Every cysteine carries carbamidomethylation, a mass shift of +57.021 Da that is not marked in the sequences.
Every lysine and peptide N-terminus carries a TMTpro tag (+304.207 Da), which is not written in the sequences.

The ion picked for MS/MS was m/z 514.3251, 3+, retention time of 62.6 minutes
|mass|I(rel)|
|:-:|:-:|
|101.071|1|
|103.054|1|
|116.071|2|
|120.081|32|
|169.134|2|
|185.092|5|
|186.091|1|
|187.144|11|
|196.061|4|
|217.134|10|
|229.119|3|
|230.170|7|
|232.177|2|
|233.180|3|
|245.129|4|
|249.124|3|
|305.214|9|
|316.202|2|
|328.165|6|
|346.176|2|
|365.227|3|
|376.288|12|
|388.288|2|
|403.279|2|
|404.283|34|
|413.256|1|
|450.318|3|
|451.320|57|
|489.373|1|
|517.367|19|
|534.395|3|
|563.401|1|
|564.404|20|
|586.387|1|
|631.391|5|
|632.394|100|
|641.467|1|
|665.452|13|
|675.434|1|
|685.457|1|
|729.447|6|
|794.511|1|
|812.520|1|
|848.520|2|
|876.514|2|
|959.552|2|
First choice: VLDPFTIK [0.98]
Molecular formula: C61[13C]14H123N11[15N]4O18
Calculated monoisotopic mass: 1539.9522 Da
Matched intensity: 83%
Bond coverage: 7 of 7
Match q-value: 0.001
Measured neutral mass: 1539.953 Da
Labelled peaks: y1 451.320, y2 564.404, y3 665.452, y4 812.520, b1 404.283, b2 517.367, b3 632.394, b4 729.447, b5 876.514, y4-H2O 794.511, b6-H2O 959.552, a1 376.288, a2 489.373, a5 848.520, internal PF-CO 217.134, internal LD 229.119, internal PF 245.129, internal FT 249.124, internal PFT-H2O 328.165, internal PFT 346.176, Imm-F 120.081, cleaved tag 305.214

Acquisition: The analysed material came from Homo sapiens. Time-resolved IMPRINTS-CETSA was used to profile changes in protein thermal stability and abundance in HEK293 cells treated with urolithin. Cells from three biological replicates treated with DMSO or urolithin for 30 min, 2 h, 6 h and 12 h were heated and multiplexed with TMT16 labels, and each multiplex was fractionated before LC-MS. Digestion of the proteins employed trypsin. Acquisition: HCD on Q Exactive.